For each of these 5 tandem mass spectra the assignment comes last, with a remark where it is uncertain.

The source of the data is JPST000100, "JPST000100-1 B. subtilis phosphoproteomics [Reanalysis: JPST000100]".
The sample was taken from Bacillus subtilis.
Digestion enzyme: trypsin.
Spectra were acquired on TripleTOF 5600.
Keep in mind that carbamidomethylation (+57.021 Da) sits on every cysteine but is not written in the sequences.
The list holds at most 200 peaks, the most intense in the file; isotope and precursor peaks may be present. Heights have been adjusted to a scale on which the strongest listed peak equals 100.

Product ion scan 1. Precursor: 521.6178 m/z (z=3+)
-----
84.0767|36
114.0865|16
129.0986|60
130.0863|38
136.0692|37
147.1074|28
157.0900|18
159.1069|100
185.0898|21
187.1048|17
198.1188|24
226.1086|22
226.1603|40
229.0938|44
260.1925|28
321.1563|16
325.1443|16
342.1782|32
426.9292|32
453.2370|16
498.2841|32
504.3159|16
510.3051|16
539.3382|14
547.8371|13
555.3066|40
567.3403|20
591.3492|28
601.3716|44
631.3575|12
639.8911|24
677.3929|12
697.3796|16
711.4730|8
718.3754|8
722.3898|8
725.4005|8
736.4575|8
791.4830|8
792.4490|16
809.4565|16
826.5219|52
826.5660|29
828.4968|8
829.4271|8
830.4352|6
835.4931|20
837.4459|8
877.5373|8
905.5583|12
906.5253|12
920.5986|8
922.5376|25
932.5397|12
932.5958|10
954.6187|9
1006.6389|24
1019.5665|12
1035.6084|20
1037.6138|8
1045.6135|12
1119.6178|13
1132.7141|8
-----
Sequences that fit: {"SVPSAS(ph)KPKPMILK": "70%", "SVPS(ph)ASKPKPMILK": "25%"}
Annotation, assuming the first: y1-NH3 (130.09); b2 (187.10); y2 (260.19); y4 (504.32); y10-H3PO4^2+ (547.84); y11-H3PO4^2+ (591.35); y5 (601.37); y12-H3PO4^2+ (639.89); y7 (826.52); y8 (954.62)

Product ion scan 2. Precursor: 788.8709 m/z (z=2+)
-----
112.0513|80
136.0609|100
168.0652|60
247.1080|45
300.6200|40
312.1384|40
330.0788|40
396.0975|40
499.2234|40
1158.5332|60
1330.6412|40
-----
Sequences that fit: {"M(ox)VTADTEPVTPEDR": "60%", "anything else": "40%"}
Annotation: b2 (247.11); y4-NH3 (499.22); b11 (1158.53)

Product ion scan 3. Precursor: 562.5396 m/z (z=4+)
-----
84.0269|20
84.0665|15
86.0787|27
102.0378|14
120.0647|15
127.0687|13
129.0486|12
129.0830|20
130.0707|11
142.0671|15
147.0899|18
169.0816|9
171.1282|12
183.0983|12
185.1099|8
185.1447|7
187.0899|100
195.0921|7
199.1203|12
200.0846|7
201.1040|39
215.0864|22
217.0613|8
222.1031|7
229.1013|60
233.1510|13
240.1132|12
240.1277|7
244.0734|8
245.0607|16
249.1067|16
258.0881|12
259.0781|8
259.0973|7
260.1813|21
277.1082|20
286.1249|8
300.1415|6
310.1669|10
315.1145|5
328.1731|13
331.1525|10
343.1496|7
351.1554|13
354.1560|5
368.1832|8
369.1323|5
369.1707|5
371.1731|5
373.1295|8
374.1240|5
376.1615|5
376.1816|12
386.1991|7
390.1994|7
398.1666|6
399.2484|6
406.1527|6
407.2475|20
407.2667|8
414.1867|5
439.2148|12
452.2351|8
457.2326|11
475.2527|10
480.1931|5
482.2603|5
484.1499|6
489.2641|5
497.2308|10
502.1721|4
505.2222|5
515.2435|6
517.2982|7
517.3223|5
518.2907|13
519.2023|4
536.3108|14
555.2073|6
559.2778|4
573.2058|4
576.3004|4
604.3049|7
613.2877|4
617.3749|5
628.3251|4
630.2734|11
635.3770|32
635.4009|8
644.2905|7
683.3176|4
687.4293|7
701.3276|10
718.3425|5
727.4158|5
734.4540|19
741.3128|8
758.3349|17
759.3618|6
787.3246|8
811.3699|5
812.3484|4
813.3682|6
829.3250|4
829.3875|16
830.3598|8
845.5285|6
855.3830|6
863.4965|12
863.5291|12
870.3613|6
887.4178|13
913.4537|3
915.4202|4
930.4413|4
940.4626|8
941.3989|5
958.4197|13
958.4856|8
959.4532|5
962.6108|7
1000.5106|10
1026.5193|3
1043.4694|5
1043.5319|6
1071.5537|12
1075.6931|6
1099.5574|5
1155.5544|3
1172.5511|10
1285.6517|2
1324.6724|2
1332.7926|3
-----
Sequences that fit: {"DVAGADEEKQELVEVVEFLK": "90%"}
Annotation: y3 (407.27); y4-H2O (518.29); y4 (536.31); y5-H2O (617.37); y5 (635.38); y6 (734.45); b8 (787.32); y7 (863.50); a9 (887.42); b9 (915.42); b10 (1043.47)

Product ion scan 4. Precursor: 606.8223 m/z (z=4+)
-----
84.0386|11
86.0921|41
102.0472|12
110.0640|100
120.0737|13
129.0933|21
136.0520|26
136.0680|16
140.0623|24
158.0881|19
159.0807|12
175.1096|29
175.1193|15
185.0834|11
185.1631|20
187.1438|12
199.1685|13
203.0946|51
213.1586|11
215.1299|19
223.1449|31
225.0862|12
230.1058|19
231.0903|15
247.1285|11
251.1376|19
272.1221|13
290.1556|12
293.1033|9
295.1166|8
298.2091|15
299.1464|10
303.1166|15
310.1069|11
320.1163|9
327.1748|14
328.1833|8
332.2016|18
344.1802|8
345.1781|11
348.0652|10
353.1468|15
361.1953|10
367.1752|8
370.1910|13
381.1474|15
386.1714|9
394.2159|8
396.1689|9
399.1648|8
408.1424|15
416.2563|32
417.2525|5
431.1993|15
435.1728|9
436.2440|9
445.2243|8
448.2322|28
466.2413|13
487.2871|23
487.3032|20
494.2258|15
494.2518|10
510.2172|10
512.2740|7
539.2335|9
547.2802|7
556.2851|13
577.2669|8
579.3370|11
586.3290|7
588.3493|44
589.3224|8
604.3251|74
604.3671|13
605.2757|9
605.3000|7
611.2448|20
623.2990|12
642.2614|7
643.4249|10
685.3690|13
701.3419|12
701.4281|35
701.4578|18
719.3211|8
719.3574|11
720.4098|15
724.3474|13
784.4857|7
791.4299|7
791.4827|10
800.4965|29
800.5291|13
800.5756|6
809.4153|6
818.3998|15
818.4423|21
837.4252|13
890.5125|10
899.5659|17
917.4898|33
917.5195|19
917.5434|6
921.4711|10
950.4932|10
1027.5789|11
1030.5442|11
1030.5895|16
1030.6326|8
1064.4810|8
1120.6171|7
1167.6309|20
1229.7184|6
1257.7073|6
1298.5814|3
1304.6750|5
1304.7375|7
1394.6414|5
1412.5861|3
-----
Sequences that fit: {"TEAGDHLLIAVHHLVVDGVSWR": "99%"}
Annotation: y1 (175.12); y2 (361.20); y3-NH3 (431.20); y3 (448.23); y5 (604.33); b6 (611.24); y6-H2O (701.34); y6 (719.36); a8 (809.42); y7 (818.40); b8 (837.43); y8 (917.49); b9 (950.49); y9 (1030.59); b11 (1120.62); y10 (1167.63); y11 (1304.68)

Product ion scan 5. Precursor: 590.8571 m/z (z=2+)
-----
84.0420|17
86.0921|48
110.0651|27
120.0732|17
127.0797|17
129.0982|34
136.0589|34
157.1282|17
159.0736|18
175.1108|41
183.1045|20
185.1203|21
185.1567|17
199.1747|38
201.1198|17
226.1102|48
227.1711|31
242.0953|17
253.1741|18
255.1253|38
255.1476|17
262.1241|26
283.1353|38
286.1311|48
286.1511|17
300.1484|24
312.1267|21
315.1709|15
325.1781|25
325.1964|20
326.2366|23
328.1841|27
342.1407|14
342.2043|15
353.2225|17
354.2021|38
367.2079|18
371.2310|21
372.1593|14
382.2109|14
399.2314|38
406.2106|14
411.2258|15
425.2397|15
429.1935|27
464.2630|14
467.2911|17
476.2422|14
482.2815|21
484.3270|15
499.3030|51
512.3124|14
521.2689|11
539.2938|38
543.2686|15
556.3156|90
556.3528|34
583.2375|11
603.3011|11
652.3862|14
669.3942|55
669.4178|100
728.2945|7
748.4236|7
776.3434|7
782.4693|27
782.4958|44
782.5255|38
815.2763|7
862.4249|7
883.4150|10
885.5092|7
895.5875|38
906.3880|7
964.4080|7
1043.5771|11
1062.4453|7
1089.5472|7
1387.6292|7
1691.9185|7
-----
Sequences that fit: {"ADVLLLGPQVR": "99%"}
Annotation: a2 (159.07); a4 (371.23); int. GPQV (382.21); b4 (399.23); y4-NH3 (482.28); y4 (499.30); b5 (512.31); y5-NH3 (539.29); y5 (556.32); y6-NH3 (652.39); y6 (669.39); y7 (782.50); y8 (895.59)